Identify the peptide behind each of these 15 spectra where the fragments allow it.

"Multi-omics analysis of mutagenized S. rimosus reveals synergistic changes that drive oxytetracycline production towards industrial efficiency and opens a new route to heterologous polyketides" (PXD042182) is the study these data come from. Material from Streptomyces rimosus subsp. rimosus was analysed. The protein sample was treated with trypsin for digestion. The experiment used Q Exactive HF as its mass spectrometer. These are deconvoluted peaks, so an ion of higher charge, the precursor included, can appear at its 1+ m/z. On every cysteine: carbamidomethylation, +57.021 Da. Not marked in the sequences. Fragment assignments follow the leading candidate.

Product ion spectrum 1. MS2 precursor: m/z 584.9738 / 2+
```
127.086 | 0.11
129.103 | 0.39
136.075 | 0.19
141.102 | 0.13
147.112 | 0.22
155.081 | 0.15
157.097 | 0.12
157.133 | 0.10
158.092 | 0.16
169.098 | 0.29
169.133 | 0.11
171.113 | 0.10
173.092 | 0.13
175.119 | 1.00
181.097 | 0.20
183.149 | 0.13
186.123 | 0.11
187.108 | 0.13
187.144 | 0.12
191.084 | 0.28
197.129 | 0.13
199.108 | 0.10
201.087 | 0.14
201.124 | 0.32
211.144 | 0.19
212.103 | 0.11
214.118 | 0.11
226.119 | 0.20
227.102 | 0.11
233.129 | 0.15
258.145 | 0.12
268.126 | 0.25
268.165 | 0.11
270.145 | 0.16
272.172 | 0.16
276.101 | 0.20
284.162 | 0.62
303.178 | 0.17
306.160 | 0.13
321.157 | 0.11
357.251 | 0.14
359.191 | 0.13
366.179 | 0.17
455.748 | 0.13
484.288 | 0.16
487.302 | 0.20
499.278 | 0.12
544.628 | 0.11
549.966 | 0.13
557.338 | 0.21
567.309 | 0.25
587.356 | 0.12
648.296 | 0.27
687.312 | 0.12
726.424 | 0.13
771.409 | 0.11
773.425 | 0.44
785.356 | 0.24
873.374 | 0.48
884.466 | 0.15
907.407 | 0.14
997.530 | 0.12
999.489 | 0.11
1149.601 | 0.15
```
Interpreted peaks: nothing assigned
Likeliest peptide: unassigned
Neutral mass: 1167.933 Da

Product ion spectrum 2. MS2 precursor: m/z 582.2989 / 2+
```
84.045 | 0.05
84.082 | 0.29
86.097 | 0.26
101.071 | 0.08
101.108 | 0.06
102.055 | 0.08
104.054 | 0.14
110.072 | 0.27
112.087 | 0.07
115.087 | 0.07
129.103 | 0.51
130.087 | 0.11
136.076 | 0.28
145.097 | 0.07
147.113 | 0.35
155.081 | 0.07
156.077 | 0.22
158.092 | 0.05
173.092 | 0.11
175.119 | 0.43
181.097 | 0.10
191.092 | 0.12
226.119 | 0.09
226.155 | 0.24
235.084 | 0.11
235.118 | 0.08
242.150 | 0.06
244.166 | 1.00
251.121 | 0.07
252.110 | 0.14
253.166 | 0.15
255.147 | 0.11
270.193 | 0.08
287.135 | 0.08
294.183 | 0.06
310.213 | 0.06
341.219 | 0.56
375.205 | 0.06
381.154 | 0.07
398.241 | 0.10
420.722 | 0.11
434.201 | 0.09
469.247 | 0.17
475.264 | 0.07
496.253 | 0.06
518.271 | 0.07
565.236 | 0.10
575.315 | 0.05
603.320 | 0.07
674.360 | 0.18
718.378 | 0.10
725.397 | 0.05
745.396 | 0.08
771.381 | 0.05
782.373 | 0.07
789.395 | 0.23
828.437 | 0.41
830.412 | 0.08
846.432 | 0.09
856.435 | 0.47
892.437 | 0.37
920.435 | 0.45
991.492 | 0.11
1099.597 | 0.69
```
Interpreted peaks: nothing assigned
Likeliest peptide: unknown
Neutral mass: 1162.583 Da

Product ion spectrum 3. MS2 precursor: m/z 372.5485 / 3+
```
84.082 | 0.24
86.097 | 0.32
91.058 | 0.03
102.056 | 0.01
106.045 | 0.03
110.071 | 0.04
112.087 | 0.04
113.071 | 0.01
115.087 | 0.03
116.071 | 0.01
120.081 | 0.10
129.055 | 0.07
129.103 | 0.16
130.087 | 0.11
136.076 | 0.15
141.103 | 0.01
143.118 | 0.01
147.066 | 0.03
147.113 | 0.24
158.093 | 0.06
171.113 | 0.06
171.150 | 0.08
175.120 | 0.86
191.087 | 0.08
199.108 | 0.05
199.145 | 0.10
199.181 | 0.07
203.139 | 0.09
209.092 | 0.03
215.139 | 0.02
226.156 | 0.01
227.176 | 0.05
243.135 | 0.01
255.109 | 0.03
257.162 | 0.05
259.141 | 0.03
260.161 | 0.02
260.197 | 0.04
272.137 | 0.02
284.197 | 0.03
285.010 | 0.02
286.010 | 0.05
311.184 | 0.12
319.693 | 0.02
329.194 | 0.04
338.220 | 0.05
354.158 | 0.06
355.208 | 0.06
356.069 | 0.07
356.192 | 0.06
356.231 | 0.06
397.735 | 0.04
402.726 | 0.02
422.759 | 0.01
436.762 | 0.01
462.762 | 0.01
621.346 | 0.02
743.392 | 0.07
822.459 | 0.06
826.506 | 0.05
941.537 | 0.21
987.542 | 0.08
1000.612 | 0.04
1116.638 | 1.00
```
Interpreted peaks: nothing assigned
Likeliest peptide: unidentified
Neutral mass: 1114.624 Da

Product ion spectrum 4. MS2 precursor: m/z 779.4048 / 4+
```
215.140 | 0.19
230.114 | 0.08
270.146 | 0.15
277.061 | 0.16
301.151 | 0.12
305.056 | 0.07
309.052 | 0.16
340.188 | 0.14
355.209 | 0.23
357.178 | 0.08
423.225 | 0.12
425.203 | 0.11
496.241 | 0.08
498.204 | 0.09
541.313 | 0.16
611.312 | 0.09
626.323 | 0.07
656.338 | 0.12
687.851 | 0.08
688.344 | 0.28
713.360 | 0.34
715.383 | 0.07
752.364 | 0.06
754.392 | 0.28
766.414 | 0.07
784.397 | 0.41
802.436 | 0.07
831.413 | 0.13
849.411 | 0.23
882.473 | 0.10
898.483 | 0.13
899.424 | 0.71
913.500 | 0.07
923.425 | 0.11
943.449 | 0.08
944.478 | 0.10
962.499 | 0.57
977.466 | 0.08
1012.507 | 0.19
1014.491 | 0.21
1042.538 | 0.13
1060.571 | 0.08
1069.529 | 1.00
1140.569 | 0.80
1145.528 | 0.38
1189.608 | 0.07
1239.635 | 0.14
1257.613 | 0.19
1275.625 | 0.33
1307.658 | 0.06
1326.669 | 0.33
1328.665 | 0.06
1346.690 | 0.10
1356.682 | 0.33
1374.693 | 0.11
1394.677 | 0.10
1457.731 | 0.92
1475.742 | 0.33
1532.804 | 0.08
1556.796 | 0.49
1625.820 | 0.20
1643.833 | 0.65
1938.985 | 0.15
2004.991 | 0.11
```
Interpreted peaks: nothing assigned
Likeliest peptide: no reliable match
Neutral mass: 3113.590 Da

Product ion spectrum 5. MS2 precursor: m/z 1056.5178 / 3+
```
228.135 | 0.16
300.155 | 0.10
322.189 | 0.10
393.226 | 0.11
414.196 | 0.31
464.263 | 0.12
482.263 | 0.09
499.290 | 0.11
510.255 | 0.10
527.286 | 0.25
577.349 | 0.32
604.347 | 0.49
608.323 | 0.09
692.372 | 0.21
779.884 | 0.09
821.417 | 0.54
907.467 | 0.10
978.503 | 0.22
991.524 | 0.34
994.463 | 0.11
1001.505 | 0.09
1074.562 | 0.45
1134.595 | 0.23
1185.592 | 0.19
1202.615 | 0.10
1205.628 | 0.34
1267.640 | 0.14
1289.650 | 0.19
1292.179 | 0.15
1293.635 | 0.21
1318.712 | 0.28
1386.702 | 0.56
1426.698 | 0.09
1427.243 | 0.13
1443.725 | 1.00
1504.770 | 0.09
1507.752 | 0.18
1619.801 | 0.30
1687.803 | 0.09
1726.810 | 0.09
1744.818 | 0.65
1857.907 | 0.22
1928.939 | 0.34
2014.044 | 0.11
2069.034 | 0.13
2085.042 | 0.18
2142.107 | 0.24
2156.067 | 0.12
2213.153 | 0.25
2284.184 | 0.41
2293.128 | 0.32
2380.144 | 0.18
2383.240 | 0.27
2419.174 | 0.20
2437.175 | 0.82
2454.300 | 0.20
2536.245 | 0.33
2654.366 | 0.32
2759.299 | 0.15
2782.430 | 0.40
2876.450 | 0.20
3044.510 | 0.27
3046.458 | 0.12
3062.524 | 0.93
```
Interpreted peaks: nothing assigned
Likeliest peptide: no peptide assigned
Neutral mass: 3166.532 Da

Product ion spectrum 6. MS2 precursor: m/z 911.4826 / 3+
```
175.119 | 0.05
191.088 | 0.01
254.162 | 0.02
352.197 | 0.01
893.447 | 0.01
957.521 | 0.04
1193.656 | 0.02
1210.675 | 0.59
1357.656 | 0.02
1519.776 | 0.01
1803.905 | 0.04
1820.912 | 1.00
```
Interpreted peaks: nothing assigned
Likeliest peptide: unidentified
Neutral mass: 2731.426 Da

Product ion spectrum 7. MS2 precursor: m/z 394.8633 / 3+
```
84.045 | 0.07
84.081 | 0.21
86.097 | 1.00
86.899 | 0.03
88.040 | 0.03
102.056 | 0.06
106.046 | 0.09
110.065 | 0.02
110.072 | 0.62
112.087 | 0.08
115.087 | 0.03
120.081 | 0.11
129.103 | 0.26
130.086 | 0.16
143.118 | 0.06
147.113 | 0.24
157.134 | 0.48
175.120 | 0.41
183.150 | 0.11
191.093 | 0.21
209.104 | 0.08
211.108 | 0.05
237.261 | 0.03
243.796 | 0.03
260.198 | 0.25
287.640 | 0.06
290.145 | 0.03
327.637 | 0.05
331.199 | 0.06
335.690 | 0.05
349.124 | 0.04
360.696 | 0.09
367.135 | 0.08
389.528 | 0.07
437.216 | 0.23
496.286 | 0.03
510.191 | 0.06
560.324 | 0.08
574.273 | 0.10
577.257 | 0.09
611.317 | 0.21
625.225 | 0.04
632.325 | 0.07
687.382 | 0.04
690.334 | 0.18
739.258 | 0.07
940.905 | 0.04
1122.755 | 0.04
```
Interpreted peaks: nothing assigned
Likeliest peptide: none found
Neutral mass: 1181.568 Da

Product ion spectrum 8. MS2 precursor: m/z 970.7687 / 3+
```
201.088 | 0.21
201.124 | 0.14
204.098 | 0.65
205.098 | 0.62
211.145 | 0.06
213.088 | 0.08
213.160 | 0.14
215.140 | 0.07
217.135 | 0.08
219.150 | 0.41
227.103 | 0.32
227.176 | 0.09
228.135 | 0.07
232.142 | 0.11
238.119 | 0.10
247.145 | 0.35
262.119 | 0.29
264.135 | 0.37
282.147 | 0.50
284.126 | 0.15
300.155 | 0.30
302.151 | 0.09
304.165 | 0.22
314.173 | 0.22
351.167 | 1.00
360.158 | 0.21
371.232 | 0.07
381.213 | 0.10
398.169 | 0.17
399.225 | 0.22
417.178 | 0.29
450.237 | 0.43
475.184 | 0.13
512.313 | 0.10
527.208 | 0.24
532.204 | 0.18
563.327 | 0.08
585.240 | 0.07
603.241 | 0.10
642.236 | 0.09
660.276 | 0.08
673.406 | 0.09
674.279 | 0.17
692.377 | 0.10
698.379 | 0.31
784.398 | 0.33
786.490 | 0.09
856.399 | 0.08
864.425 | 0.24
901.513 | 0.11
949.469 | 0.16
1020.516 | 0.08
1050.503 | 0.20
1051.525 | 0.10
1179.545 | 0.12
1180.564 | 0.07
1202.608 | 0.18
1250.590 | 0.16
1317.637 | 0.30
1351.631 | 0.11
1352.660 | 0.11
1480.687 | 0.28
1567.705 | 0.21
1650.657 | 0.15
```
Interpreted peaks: nothing assigned
Likeliest peptide: unassigned
Neutral mass: 2909.284 Da

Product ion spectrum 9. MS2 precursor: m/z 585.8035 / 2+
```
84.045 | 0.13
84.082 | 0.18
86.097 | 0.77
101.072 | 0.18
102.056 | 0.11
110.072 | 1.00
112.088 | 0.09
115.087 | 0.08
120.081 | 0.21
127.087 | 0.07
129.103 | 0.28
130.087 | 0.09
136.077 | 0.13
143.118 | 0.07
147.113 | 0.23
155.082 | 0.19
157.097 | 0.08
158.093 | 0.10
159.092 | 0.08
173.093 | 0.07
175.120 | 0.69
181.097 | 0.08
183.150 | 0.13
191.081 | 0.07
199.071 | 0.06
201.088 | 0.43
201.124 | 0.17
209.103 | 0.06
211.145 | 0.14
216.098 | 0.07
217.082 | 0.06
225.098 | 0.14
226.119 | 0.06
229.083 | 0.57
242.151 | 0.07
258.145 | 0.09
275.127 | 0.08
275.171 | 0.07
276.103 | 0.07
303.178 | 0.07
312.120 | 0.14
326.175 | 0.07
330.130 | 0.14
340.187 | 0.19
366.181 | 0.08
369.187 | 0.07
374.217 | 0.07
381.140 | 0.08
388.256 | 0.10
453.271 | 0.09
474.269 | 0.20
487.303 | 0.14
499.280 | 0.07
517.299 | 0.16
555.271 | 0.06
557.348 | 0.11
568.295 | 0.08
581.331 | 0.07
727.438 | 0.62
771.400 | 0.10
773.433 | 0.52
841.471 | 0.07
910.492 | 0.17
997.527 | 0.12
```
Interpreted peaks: nothing assigned
Likeliest peptide: no reliable match
Neutral mass: 1169.592 Da

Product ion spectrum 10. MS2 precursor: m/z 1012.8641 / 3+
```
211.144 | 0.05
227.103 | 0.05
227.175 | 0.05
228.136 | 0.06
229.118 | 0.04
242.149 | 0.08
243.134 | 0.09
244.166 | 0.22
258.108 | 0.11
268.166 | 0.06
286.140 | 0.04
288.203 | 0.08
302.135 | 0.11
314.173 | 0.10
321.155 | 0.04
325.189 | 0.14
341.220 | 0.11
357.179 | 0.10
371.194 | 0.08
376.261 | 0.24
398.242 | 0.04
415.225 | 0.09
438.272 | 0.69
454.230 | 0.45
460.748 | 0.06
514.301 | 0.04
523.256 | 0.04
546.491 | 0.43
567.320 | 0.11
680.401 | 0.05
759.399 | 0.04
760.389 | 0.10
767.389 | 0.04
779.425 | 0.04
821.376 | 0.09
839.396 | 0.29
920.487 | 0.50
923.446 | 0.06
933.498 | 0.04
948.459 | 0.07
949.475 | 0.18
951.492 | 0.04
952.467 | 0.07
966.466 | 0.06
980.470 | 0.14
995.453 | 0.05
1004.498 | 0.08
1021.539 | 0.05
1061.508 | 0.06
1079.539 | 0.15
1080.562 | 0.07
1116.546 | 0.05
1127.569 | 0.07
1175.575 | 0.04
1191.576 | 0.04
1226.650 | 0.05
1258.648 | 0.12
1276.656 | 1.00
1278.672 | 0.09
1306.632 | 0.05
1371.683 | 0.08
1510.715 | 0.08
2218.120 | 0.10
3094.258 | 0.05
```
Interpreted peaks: nothing assigned
Likeliest peptide: unidentified
Neutral mass: 3035.570 Da

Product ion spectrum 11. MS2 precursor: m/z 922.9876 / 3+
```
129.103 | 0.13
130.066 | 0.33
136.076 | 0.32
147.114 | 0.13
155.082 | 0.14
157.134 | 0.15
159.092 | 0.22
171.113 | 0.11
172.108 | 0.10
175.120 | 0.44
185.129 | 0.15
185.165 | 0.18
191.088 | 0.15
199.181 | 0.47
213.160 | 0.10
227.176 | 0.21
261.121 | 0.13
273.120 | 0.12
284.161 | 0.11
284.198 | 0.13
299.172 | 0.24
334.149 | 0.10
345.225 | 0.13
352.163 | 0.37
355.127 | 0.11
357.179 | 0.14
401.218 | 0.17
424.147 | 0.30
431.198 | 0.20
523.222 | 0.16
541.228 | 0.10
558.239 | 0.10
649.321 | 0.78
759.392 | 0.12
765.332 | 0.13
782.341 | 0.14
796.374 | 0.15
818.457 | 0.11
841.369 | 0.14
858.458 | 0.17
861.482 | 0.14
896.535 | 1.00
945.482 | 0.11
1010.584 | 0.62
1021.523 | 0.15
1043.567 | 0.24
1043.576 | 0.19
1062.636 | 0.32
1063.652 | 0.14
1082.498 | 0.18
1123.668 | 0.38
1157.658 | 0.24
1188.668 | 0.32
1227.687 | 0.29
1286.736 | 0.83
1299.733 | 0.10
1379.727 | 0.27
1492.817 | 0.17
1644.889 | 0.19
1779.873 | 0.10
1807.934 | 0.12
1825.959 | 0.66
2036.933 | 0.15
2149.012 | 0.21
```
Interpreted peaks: nothing assigned
Likeliest peptide: unknown
Neutral mass: 2765.941 Da

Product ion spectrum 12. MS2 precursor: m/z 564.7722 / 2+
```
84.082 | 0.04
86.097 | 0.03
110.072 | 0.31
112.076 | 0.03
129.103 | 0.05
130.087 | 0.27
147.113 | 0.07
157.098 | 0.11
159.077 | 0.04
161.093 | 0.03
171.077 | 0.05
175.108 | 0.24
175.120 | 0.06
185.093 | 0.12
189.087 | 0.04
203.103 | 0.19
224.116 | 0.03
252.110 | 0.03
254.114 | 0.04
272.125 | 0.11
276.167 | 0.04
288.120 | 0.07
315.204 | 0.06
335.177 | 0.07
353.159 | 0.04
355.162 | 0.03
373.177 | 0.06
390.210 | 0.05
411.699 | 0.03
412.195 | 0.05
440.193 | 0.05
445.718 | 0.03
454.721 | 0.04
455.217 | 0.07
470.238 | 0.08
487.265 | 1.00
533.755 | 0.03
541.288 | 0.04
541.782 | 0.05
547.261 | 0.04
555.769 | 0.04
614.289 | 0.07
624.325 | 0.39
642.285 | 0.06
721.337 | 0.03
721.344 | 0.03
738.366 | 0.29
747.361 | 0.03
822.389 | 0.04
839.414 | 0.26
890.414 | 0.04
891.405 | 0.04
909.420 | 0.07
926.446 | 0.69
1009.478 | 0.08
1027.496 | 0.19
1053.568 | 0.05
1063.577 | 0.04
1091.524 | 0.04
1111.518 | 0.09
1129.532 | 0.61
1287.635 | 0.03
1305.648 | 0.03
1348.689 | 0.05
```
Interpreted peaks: nothing assigned
Likeliest peptide: unassigned
Neutral mass: 1127.530 Da

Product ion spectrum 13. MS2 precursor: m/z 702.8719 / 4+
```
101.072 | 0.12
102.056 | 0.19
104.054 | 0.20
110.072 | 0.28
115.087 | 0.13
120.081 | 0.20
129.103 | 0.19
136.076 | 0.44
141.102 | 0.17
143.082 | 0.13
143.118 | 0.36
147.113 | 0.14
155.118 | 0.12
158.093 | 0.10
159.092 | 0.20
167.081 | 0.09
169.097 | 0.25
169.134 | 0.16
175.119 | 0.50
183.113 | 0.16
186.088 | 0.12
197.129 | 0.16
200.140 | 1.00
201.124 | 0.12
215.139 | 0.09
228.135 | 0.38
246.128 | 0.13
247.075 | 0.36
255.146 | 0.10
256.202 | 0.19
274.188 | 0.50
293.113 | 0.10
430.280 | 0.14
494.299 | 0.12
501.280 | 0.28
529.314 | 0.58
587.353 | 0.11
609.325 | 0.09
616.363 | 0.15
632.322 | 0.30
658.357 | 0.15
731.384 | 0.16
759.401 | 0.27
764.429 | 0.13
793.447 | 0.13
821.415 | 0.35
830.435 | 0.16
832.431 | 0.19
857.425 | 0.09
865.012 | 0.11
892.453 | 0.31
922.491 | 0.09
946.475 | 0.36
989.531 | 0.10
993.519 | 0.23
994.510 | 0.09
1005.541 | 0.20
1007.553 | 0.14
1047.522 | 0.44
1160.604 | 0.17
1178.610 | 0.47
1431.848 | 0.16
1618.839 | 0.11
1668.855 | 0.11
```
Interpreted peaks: nothing assigned
Likeliest peptide: no reliable match
Neutral mass: 2807.458 Da

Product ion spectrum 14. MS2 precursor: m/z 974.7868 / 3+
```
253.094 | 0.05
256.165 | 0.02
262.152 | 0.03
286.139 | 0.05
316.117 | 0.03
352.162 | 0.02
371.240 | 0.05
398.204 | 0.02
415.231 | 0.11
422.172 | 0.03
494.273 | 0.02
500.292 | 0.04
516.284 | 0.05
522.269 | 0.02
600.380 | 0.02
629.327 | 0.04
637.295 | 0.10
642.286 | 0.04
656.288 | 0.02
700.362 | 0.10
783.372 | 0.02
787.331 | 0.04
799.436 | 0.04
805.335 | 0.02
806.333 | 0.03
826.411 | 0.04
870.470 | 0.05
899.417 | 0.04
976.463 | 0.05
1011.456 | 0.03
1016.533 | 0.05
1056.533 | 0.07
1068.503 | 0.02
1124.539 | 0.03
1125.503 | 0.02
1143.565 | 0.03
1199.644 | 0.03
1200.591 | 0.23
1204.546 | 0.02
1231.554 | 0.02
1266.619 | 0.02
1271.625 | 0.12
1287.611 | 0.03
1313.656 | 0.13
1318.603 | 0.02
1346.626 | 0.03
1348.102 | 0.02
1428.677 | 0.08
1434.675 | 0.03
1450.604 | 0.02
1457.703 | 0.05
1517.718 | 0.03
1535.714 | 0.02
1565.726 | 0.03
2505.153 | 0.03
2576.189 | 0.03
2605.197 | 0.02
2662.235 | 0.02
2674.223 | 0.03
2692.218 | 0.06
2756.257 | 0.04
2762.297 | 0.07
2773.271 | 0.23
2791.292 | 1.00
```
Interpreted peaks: nothing assigned
Likeliest peptide: not identified
Neutral mass: 2921.339 Da

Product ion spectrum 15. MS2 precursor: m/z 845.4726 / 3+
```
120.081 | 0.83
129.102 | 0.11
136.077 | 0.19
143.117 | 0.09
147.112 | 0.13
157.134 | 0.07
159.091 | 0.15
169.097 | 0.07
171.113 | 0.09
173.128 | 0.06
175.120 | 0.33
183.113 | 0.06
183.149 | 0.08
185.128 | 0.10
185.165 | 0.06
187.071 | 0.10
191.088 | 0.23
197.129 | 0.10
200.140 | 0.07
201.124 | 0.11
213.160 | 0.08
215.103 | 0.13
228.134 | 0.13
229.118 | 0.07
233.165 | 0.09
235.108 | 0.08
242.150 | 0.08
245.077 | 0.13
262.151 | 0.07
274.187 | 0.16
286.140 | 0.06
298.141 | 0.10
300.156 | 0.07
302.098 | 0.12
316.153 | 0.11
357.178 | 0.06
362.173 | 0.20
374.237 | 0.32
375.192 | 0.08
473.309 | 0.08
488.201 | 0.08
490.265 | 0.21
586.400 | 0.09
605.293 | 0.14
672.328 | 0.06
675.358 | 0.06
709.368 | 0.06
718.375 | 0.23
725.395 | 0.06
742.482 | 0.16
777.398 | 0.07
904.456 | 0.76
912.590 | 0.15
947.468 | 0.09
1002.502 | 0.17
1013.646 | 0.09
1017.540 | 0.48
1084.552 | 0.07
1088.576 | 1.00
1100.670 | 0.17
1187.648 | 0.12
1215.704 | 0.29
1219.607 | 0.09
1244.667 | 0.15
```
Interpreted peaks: nothing assigned
Likeliest peptide: no reliable match
Neutral mass: 2533.396 Da